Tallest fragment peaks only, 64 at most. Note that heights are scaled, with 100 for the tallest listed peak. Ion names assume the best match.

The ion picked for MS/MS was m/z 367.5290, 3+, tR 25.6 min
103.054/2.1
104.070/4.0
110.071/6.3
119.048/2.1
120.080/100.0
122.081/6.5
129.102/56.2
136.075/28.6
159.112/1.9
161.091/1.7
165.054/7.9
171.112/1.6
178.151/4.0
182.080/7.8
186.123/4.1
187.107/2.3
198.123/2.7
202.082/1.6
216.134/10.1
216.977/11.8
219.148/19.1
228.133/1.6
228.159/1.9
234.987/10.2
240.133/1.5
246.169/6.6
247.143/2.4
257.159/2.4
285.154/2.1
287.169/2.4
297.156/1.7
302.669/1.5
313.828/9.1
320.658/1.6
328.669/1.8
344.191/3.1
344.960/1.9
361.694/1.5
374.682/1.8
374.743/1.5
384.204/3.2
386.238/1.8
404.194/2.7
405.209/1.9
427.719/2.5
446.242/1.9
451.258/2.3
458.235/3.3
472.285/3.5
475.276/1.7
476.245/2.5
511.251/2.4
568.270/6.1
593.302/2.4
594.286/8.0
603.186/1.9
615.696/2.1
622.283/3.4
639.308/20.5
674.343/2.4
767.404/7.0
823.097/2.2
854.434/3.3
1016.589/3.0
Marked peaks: F immonium = 120.080, Y immonium = 136.075, internal VS-CO = 159.112, y_1 = 182.080, internal GK = 186.123, internal VS = 187.107, internal SK-H2O = 198.123, internal SN = 202.082, internal SK = 216.134, a_2 = 219.148, b_2 = 247.143, internal KAG = 257.159, internal SKA = 287.169, internal SKAG = 344.191, y_7++ = 384.204, internal VSKA = 386.238, y_8++ = 427.719, y_4 = 511.251, y_5 = 568.270, y_6-NH3 = 622.283, y_6 = 639.308, y_7 = 767.404, y_8 = 854.434
Peptide: FVSKAGKSNY
Reliability: 0.99
Mods: none; Molecular formula: C50H77N13O15; Calculated monoisotopic mass: 1099.5662 Da; Explained intensity: 55%; Source protein: Pre-mRNA-splicing factor SYF1 (XAB2, Q9HCS7); Residues: 209-218; Order not fixed by the main ion series: F1-V2, K7-N9

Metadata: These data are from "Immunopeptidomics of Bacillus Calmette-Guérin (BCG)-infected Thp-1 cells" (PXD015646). Sample details: organism: Homo sapiens infected with Mycobacterium bovis BCG; strain: THP-1; material: macrophage-like cells (PMA-differentiated); treatment: infection with BCG-GFP; extract: HLA class I-bound peptides (W6/32 immunoprecipitation); fraction: pooled odd HPLC fractions. Protease: none. Instrument | Orbitrap Fusion Lumos.